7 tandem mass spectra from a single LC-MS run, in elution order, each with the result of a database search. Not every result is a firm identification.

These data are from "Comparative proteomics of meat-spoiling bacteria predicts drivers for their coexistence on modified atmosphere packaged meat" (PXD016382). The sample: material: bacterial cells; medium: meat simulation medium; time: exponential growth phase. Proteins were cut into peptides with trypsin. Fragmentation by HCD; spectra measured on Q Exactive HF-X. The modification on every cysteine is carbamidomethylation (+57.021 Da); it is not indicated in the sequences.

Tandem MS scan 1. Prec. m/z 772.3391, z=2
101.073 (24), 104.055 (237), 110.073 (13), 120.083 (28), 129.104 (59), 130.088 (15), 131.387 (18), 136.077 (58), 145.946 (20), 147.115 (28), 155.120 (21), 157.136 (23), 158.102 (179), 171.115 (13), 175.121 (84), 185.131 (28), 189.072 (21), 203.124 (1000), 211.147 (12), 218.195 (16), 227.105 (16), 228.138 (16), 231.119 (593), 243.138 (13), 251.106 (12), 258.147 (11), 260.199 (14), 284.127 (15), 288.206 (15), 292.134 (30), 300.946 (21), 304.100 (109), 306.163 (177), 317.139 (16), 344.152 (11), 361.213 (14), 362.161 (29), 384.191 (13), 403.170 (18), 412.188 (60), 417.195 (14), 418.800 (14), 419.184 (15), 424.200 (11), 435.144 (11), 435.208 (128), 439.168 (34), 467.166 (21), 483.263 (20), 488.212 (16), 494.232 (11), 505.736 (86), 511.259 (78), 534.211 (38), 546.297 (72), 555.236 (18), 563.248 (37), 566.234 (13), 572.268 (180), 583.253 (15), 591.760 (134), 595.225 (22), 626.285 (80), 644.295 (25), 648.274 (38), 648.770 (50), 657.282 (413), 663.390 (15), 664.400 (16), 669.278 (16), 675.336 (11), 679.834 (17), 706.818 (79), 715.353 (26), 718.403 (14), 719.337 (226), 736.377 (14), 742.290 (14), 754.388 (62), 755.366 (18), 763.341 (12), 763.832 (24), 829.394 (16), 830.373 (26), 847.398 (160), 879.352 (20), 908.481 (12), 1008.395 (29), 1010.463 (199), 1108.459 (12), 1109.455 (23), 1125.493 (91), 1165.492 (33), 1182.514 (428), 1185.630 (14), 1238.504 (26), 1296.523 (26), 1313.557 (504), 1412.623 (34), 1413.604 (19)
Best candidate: MVMGDYQFHEMR
Est. probability: 0.99
Calculated monoisotopic mass: 1542.6418 Da; Intensity explained: 79%; Cleavages seen: 11 of 11; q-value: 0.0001; Source protein: Histidine--tRNA ligase (hisS, A0AAW9JWI3); Residues: 29-40
Peaks accounted for:
imm(Q)	101.07
imm(M)	104.06
imm(H)	110.07
imm(F)	120.08
imm(Y)	136.08
y1	175.12
internal MG	189.07
a2	203.12
b2	231.12
internal YQ	292.13
internal MGD	304.10
y2	306.16
b3-H2O	344.15
b3	362.16
internal VMGD	403.17
y3-H2O	417.20
b4	419.18
y6^2	424.20
y3	435.21
internal MGDY	467.17
y7^2	505.74
b5	534.21
b9^2	555.24
y8^2	563.25
y4	572.27
y9-NH3^2	583.25
y9^2	591.76
y10-H2O^2	648.27
y10-NH3^2	648.77
y10^2	657.28
y11^2	706.82
y5	719.34
y6-H2O	829.39
y6-NH3	830.37
y6	847.40
y7	1010.46
y8-NH3	1108.46
y8	1125.49
y9-NH3	1165.49
y9	1182.51
b10	1238.50
y10-NH3	1296.52
y10	1313.56
y11	1412.62

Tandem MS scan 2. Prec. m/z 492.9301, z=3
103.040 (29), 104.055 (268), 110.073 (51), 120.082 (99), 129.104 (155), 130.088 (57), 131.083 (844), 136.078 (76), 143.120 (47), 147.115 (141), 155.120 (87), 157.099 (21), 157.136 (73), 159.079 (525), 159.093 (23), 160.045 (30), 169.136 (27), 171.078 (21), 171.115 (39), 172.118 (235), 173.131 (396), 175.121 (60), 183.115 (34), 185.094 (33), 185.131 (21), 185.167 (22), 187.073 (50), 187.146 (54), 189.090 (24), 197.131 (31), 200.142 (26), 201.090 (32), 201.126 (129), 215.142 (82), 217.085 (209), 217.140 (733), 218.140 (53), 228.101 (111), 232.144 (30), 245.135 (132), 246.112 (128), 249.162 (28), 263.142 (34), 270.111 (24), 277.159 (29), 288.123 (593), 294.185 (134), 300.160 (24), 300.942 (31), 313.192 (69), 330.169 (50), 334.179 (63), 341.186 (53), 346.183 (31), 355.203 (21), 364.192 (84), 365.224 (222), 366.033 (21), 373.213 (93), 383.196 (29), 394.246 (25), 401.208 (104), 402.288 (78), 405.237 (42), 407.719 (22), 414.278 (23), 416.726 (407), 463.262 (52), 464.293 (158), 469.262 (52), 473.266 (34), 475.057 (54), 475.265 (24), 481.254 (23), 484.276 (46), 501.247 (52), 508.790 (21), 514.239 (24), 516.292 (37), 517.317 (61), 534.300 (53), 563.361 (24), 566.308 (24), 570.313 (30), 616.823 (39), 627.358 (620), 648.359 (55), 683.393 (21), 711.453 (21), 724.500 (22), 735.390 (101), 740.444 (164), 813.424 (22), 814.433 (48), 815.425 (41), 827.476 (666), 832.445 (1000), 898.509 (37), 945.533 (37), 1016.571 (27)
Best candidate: MLTDAIPSMDKVR
Est. probability: 0.99
Calculated monoisotopic mass: 1475.7476 Da; Intensity explained: 36%; Cleavages seen: 10 of 12; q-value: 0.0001
Peaks accounted for:
imm(M)	104.06
y1	175.12
a2	217.14
b2	245.14
internal TDA-H2O	270.11
internal TDA	288.12
internal DAI	300.16
internal LTD	330.17
b3	346.18
internal LTDA	401.21
y3	402.29
y7-H2O^2	407.72
y7^2	416.73
y8^2	473.27
y9^2	508.79
b5-H2O	514.24
y4	517.32
y10^2	566.31
y11^2	616.82
y5	648.36
y6	735.39
y7-H2O	814.43
y7-NH3	815.43
y7	832.45
y8	945.53
y9	1016.57
Probably co-isolated: SASIYVAFK [z=2] - y1 147.12, b2 159.08, b3 246.11, y2 294.19, y3 365.22, y4 464.29, y5 627.36, y6 740.44, y7 827.48, y8 898.51

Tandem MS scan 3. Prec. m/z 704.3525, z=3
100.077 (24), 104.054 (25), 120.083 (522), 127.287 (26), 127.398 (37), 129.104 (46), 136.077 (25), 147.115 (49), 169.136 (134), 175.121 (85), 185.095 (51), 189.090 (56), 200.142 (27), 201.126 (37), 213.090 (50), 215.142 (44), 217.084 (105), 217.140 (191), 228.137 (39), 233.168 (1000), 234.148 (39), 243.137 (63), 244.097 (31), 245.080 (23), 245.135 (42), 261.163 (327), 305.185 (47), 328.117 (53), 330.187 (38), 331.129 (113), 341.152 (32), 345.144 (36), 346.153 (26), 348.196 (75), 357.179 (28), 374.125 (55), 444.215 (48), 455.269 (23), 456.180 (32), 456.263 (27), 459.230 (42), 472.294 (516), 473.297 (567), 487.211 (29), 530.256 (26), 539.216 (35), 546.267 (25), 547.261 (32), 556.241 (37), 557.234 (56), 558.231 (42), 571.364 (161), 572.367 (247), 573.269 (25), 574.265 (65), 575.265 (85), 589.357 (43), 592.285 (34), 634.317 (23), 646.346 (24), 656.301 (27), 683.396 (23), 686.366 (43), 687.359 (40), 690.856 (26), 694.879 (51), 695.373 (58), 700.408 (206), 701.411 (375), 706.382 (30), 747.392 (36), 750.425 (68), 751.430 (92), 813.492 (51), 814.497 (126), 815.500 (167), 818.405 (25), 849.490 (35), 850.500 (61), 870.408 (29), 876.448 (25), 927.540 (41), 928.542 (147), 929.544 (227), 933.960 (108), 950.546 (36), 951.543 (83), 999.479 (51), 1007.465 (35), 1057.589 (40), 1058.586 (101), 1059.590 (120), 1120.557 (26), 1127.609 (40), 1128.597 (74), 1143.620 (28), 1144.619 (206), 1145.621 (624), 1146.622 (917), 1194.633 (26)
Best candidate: IMDEEILFLHHDENLDK
Est. probability: 0.90
Calculated monoisotopic mass: 2110.0041 Da; Intensity explained: 12%; Cleavages seen: 10 of 16; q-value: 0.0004; Source protein: LysR family transcriptional regulator (RAK27_17925, A0AAW9JY99); Residues: 172-188
Peaks accounted for:
imm(M)	104.05
imm(F)	120.08
y1-H2O	129.10
y1	147.12
a2	217.14
b2	245.14
y10^2	634.32
y11^2	690.86
y12^2	747.39
y7	870.41
y14^2	876.45
y15^2	933.96
y16^2	999.48
y8	1007.47
y9	1120.56
Probably co-isolated: DPDQTVGQFLASK [z=2] - b2 213.09, y2 234.15, y3 305.19, b3 328.12, b4 456.18, b6 656.30, y7 750.43, y8 849.49, y9 950.55

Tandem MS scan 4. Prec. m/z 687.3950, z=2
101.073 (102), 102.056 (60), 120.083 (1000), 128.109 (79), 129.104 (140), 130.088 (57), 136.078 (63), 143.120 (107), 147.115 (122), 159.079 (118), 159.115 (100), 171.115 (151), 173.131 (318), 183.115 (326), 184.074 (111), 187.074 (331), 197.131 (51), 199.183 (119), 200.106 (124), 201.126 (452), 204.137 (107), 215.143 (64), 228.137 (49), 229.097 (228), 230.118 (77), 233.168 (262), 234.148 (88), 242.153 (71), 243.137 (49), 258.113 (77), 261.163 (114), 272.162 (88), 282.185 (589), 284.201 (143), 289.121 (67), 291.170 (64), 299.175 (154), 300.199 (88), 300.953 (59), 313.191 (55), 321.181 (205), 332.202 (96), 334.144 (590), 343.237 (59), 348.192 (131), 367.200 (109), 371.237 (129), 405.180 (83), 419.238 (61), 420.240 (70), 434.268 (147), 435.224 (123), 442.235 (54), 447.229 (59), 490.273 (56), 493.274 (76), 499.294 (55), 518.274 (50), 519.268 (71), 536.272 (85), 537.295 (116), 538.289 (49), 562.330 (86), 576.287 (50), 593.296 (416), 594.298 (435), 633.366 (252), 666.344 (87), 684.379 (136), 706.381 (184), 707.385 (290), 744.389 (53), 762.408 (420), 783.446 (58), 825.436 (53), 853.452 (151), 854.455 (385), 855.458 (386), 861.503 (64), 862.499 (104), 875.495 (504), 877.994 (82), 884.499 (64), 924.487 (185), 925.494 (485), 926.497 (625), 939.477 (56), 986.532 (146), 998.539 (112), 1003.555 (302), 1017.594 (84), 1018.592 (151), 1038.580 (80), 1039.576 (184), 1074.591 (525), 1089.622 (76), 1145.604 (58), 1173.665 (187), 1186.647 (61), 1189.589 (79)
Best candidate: VTVAQLEAQLSSK
Est. probability: 0.99
Calculated monoisotopic mass: 1372.7562 Da; Intensity explained: 35%; Cleavages seen: 11 of 12; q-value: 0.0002; Source protein: Aminotransferase (RAK27_17660, A0AAW9K716); Residues: 153-165
Peaks accounted for:
imm(Q)	101.07
imm(E)	102.06
y1-H2O	129.10
y1-NH3	130.09
y1	147.12
a2	173.13
b2-H2O	183.12
b2	201.13
y2	234.15
internal TVA	272.16
b3-H2O	282.19
internal VAQ	299.18
b3	300.20
internal AQL	313.19
y3	321.18
a4	343.24
b4	371.24
y4	434.27
internal AQLE	442.24
y9-H2O^2	493.27
b5	499.29
y5	562.33
y6	633.37
y7	762.41
y8	875.50
y9-NH3	986.53
y9	1003.56
y10	1074.59
y11	1173.67
Probably co-isolated: GEFIAFIGTSGSGK [z=2] - b2 187.07, y2 204.14, y3 291.17, b3 334.14, y4 348.19, y5 435.22, b4 447.23, y6 536.27, y7 593.30, y8 706.38, y9 853.45, y10 924.49

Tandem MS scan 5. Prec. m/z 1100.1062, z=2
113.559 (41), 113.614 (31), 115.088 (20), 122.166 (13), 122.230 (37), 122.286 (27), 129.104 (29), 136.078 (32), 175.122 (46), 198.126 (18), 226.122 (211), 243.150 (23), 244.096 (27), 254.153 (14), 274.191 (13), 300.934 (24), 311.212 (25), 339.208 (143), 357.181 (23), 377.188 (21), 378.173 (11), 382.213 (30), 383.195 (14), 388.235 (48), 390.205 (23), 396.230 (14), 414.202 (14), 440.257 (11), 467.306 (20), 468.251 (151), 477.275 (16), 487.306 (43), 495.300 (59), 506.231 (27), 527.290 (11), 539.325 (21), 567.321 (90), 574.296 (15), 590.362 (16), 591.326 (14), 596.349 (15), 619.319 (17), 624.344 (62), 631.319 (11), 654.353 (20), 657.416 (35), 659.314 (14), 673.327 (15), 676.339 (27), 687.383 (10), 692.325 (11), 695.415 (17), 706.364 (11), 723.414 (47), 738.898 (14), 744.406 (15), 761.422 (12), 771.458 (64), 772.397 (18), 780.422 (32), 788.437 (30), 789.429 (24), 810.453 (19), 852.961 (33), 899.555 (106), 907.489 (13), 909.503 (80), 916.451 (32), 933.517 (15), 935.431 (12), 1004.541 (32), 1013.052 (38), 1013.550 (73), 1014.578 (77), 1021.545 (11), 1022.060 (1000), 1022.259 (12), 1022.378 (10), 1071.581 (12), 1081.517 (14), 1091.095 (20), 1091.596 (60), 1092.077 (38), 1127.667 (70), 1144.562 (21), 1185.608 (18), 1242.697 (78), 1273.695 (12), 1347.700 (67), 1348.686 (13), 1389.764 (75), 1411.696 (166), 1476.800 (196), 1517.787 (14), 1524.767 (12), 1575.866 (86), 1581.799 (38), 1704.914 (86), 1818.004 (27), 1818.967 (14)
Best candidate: GVPQIEVSFDIDKNGIVNVR
Est. probability: 0.99
Calculated monoisotopic mass: 2198.1695 Da; Intensity explained: 74%; Cleavages seen: 17 of 19; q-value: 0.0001
Peaks accounted for:
a2	129.10
y1	175.12
internal PQ-CO	198.13
internal PQ	226.12
internal KN	243.15
b3	254.15
y2	274.19
internal PQI	339.21
b4	382.21
y3	388.24
a5	467.31
internal PQIE	468.25
y4	487.31
b5	495.30
internal PQIEV	567.32
a6	596.35
b6	624.34
internal PQIEVS	654.35
y6	657.42
a7	695.42
b13-NH3^2	706.36
b7	723.41
y13^2	738.90
y7	771.46
y14^2	788.44
b8	810.45
y15^2	852.96
y8	899.56
y16^2	909.50
b19-NH3^2	1004.54
b19^2	1013.05
y18-NH3^2	1013.55
y9	1014.58
y18^2	1022.06
p-H2O^2	1091.10
p-NH3^2	1091.60
y10	1127.67
y11	1242.70
y12	1389.76
y13	1476.80
y14	1575.87
b15-H2O	1581.80
y15	1704.91
y16	1818.00
Probably co-isolated: YVNELGLPEYDAM[Oxidation]VLTQTK [z=2] - b3 377.19, y4 477.28, b4 506.23, y5 590.36, b5 619.32, b6 676.34, b7 789.43, y12 1411.70

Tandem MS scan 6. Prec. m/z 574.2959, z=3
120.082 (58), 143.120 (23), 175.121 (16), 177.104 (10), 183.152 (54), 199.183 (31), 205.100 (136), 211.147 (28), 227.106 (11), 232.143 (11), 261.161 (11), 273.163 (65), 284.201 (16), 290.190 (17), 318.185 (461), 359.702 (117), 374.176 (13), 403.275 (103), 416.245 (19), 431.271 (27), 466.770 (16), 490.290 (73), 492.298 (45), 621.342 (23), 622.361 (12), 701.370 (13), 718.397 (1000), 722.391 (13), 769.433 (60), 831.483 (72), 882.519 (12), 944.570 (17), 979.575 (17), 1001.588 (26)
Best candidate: QAIVESLMNHFFER
Est. probability: 0.60
Peaks accounted for:
imm(F)	120.08
y1	175.12

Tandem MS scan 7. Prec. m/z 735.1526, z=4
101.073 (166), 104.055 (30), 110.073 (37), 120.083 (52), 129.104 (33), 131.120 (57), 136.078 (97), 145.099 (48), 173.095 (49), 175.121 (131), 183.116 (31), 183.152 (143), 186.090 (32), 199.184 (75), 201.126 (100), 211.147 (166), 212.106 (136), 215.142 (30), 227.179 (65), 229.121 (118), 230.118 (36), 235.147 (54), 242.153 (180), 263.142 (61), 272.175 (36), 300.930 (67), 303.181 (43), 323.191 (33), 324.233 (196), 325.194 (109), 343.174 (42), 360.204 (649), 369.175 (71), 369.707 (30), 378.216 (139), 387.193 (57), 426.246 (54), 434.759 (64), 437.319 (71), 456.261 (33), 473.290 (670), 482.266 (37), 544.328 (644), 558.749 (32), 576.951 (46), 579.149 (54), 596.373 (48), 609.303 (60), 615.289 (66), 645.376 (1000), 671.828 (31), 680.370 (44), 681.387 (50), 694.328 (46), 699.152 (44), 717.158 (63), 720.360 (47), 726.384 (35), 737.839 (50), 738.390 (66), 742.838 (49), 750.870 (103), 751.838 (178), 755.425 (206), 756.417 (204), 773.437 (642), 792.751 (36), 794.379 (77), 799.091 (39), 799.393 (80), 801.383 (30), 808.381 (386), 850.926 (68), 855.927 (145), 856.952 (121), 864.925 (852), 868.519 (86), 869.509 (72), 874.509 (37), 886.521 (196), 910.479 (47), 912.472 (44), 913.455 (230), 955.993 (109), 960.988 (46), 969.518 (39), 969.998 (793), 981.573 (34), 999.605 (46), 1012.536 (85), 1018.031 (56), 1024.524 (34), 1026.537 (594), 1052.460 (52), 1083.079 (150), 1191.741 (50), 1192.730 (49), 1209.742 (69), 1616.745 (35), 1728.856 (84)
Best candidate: LDGTIGEDHNPESHLLPLILQTALGQR
Est. probability: 0.99
Calculated monoisotopic mass: 2936.5356 Da; Intensity explained: 80%; Cleavages seen: 15 of 26; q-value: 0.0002; Source protein: UDP-glucose 4-epimerase (galE, A0AAW9JYL5); Residues: 176-202
Peaks accounted for:
imm(Q)	101.07
imm(H)	110.07
internal TA-CO	145.10
internal TA	173.10
y1	175.12
internal LP-CO	183.15
internal GQ	186.09
internal LL-CO	199.18
a2	201.13
internal LP	211.15
internal NP	212.11
internal TI	215.14
internal LL	227.18
b2	229.12
internal QT	230.12
internal LQ	242.15
y2	303.18
y6^2	323.19
internal LLP	324.23
y3-NH3	343.17
y3	360.20
y7-H2O^2	378.22
b4	387.19
y8-H2O^2	434.76
internal LLPL	437.32
y4-NH3	456.26
y4	473.29
b5-H2O	482.27
y5	544.33
b16^3	576.95
y11-H2O^2	596.37
b17^3	609.30
y6	645.38
b14-H2O^2	742.84
b14^2	751.84
y7-H2O	755.43
y7-NH3	756.42
y7	773.44
b15^2	808.38
b16-H2O^2	855.93
b16^2	864.93
y8-H2O	868.52
y8	886.52
b17^2	913.46
b18-H2O^2	960.99
b18^2	970.00
y9	999.61
b19-NH3^2	1018.03
b19^2	1026.54
b20^2	1083.08
y11-H2O	1191.74
y11-NH3	1192.73
y11	1209.74
b16	1728.86